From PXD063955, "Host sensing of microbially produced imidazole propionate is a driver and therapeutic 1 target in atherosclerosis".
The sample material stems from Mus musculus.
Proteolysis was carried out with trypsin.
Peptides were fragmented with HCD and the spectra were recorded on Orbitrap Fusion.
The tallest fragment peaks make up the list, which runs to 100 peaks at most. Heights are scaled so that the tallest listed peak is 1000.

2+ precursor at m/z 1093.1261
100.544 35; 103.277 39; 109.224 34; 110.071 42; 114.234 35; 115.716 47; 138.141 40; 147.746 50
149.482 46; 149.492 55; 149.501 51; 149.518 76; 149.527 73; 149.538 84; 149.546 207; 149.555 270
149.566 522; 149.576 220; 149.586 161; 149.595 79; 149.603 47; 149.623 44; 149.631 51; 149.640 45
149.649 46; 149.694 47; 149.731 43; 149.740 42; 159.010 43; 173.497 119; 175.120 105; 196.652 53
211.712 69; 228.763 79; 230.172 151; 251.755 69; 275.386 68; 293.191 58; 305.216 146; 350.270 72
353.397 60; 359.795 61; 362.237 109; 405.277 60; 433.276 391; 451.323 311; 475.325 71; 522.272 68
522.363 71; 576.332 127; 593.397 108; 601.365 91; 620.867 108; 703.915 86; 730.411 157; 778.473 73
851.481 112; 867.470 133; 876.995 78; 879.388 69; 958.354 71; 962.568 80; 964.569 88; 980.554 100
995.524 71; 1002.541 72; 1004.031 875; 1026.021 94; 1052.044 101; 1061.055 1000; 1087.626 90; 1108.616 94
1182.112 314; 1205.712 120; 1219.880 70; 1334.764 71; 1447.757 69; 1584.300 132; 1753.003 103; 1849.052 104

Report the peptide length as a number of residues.
14 residues in total.

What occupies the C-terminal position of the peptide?
K, that is, lysine.

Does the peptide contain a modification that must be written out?
Yep: a TMTpro tag on the N-terminus and a TMTpro tag on K14.

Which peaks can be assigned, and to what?
- Imm-H, 110.07
- whole tag, 305.22
- a1, 405.28
- b1, 433.28
- y1, 451.32
- y2, 522.36
- y3, 593.40
- b3, 601.37
- b4, 730.41
- y5, 851.48
- b5, 867.47
- y13++, 877.00
- y6, 964.57
- b6, 980.55
- b7, 1108.62
- y8, 1205.71
- b9, 1334.76
- y13, 1753.00

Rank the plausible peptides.
[TMTpro]-QPAEHLQLLEEAAK[TMTpro], 99%

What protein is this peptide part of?
DNA replication licensing factor MCM5 (Mcm5, P49718), residues 91 to 104.

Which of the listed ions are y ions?
y1, y2, y3, y5, y6, y8 and y13.

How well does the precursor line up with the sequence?
From the calculated m/z, 1093.1273, an error of -1.1 ppm follows.